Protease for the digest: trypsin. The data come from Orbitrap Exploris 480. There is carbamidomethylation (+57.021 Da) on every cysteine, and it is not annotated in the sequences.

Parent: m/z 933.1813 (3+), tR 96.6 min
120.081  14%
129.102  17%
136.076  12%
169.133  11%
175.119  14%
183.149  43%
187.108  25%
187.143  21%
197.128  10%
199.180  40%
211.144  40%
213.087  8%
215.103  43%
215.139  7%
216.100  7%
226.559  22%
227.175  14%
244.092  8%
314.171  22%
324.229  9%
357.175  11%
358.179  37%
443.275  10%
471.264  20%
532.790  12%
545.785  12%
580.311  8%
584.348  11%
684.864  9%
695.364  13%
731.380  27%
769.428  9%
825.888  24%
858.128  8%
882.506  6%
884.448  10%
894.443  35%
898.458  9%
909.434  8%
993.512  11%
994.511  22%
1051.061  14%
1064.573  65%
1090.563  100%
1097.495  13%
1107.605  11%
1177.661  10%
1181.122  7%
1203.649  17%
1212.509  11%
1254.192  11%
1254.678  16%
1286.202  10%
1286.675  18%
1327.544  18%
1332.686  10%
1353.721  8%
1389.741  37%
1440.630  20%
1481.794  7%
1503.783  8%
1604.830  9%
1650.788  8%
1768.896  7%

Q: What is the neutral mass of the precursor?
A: Mass (neutral) 2796.522 Da, computed as (m/z − 1.00728) × 3.

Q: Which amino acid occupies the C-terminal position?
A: The residue is arginine (R).

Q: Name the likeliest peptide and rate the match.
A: LIPLM[Oxidation]IINALNDKELPVYGTGQNVR, near certain, 99%

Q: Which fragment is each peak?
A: y1 +R 175.119, y7 731.380, y8 +Y 894.443, y9 +V 993.512, y10 +P 1090.563, y10^2 545.785, y11 +L 1203.649, y12 +E 1332.686, y18^2 994.511, y19^2 +I 1051.061, y20^2 +I 1107.605, y21^2 +M[Oxidation] 1181.122, b2 +LI 227.175, b3 +P 324.229, b5 +LM[Oxidation] 584.348, a2 199.180, PLM[Oxidation] internal 358.179, IPLM[Oxidation] internal 471.264, Y immonium 136.076